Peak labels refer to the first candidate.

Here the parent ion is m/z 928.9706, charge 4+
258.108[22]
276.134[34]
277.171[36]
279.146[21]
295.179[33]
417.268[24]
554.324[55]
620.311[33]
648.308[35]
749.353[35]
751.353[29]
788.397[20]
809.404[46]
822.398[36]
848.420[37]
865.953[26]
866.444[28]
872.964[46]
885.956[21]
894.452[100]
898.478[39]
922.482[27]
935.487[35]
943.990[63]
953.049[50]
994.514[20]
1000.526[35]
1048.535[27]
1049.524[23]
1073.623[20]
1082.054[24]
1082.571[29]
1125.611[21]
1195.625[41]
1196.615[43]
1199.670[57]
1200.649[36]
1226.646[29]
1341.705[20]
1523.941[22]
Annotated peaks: 417.268 -> y3 +AK[Carbamyl]R, 554.324 -> y4 +H, 898.478 -> y7 +C[Carbamidomethyl]AI, 1125.611 -> y9 +NL, 1226.646 -> y10 +T, 1341.705 -> y11 +D, 809.404 -> y13(2+) +FE, 865.953 -> y14(2+) +L, 894.452 -> y15(2+) +G, 943.990 -> y16(2+) +V, 1000.526 -> y17(2+) +L, 1082.054 -> y18(2+) +Y, 788.397 -> y20(3+) +EA, 276.134 -> b2 +FQ, 620.311 -> b6, 751.353 -> b7 +M, 822.398 -> b8 +A, 935.487 -> b9 +L, 994.514 -> y8-17, 885.956 -> y15-17(2+)
Likeliest peptide: FQSSAVMALQEASEAYLVGLFEDTNLC[Carbamidomethyl]AIHAK[Carbamyl]R (low)
Observed mass: 3711.853 Da

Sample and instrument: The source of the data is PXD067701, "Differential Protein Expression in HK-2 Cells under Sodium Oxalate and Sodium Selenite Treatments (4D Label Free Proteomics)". The biological source of the sample is Homo sapiens. Recorded for this sample: strain: HK-2; material: cells. Digestion protease: trypsin. Mass spectrometer Q Exactive, fragmentation HCD.